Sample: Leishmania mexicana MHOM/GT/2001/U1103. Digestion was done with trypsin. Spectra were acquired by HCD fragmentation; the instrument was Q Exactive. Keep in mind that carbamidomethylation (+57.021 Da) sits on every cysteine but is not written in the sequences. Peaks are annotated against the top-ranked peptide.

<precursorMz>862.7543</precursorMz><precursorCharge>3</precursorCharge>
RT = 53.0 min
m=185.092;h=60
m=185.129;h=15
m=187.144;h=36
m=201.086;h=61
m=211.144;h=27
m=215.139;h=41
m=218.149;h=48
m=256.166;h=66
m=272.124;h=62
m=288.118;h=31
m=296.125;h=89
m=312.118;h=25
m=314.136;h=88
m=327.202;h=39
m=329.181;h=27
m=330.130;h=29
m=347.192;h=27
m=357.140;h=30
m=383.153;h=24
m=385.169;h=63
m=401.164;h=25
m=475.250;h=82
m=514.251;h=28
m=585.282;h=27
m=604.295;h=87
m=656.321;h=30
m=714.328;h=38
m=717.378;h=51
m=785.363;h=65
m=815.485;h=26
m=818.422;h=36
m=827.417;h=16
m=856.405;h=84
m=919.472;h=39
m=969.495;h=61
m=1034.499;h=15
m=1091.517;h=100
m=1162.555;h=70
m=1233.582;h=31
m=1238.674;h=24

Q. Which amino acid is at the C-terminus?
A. Lysine (K).

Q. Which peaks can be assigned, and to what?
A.
* 1091.517 = y11
* 296.125 = internal PSE-H2O
* 314.136 = internal PSE
* 604.295 = y6
* 856.405 = b9
* 475.250 = y5
* 1162.555 = y12
* 256.166 = b3
* 785.363 = b8
* 385.169 = internal PSEA
* 272.124 = internal AEA
* 201.086 = internal AE
* 969.495 = b10
* 185.092 = internal PS
* 717.378 = y7
* 218.149 = y2
* 215.139 = internal TI
* 327.202 = b4
* 919.472 = y9
* 187.144 = internal TI-CO
* 818.422 = y8
* 1233.582 = y13
* 288.118 = internal SEA
* 656.321 = b7
* 330.130 = internal AEE
* 211.144 = internal LP
* 329.181 = y3-H2O
* 585.282 = b6
* 347.192 = y3
* 312.118 = internal AEE-H2O
* 401.164 = internal AEEA
* 1034.499 = y10
* 185.129 = internal AL

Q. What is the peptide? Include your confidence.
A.
1) AALAEEAEALPSEAAAGDTTIEGAEAK | very high, 99%

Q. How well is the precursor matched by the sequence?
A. Since the calculated m/z is 862.7521, the error works out to +2.6 ppm.